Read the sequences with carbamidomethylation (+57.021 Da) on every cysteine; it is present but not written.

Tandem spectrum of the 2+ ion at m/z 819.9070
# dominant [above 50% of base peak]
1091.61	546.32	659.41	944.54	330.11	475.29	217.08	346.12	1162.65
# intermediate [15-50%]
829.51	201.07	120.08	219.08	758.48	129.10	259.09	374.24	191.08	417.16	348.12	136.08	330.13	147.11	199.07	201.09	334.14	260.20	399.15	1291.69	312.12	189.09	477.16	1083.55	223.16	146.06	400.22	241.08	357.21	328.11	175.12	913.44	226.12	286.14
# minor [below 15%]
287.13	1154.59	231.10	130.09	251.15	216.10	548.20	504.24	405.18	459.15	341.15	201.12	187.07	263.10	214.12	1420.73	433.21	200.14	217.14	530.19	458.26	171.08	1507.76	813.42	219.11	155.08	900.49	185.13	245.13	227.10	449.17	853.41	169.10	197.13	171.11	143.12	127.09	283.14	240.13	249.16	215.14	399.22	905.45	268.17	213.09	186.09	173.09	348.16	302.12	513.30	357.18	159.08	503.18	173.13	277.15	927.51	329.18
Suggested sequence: MSEEAFDAVIATNLK (prob. 0.99)
Modifications: none
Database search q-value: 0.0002
Observed mass: 1637.799 Da
What each peak is:
147.11	y1
260.20	y2
374.24	y3
475.29	y4
546.32	y5
659.41	y6
758.48	y7
829.51	y8
944.54	y9
1091.61	y10
1162.65	y11
1291.69	y12
1420.73	y13
1507.76	y14
219.08	b2
348.12	b3
477.16	b4
548.20	b5
129.10	y1-H2O
130.09	y1-NH3
357.21	y3-NH3
458.26	y4-NH3
927.51	y9-NH3
201.07	b2-H2O
330.11	b3-H2O
459.15	b4-H2O
530.19	b5-H2O
191.08	a2
449.17	a4
143.12	internal-AV-CO
155.08	internal-AT-H2O
159.08	internal-DA-CO
171.11	internal-AV
173.09	internal-AT
185.13	internal-IA
187.07	internal-DA
189.09	internal-SE-CO
199.07	internal-SE-H2O
201.09	internal-EA
216.10	internal-TN
217.08	internal-SE
219.11	internal-AF
231.10	internal-EE-CO
241.08	internal-EE-H2O
259.09	internal-EE
263.10	internal-FD
286.14	internal-DAV
287.13	internal-ATN
312.12	internal-EEA-H2O
328.11	internal-SEE-H2O
329.18	internal-TNL
330.13	internal-EEA
334.14	internal-AFD
346.12	internal-SEE
348.16	internal-EAF
399.22	internal-DAVI
400.22	internal-IATN
405.18	internal-AFDA
417.16	internal-SEEA
433.21	internal-FDAV
120.08	imm F

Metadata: The sample was prepared from Roseburia intestinalis L1-82. The sample: strain: L1-82; genome: PRJNA30005; medium: YCFA with 0.5% acetylated galactoglucomannan; time: mid-exponential phase. Digestion enzyme: trypsin. MS instrument: Q Exactive | fragmentation: HCD.